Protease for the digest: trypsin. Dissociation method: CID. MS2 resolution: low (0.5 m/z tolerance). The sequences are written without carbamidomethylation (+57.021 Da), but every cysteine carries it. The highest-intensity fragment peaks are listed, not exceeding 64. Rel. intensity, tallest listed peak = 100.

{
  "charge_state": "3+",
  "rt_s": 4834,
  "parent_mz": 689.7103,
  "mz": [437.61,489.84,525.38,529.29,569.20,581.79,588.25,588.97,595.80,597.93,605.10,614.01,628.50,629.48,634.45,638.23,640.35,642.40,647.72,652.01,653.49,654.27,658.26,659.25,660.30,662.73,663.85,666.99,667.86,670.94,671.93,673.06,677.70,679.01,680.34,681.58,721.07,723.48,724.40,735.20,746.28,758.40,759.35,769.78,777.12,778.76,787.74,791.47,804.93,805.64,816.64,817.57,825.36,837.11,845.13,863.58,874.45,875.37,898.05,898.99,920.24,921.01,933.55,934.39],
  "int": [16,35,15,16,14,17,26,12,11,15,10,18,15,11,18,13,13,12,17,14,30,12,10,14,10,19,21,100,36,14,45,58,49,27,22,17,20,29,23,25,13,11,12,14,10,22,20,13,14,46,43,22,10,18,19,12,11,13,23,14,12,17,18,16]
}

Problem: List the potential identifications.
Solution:
#1 SNAYWLGLLAHLQAASVPR (99%)

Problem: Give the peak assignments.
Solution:
| m/z | ion |
|---|---|
| 529.29 | y5 |
| 489.84 | y9^2 |
| 525.38 | y10^2 |
| 666.99 | y13^2 |
| 723.48 | y14^2 |
| 816.64 | y15^2 |
| 898.05 | y16^2 |
| 933.55 | y17^2 |
| 735.20 | b6 |
| 614.01 | b11^2 |
| 805.64 | b15^2 |

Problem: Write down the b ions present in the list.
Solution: b6, b11 and b15.

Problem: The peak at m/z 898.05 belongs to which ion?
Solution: The annotation at m/z 898.05 is y16^2, which stands for the last 16 residues (YWLGLLAHLQAASVPR), charge 2+.

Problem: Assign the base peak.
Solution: m/z 666.99 represents y13^2, namely the last 13 residues (GLLAHLQAASVPR), charge 2+.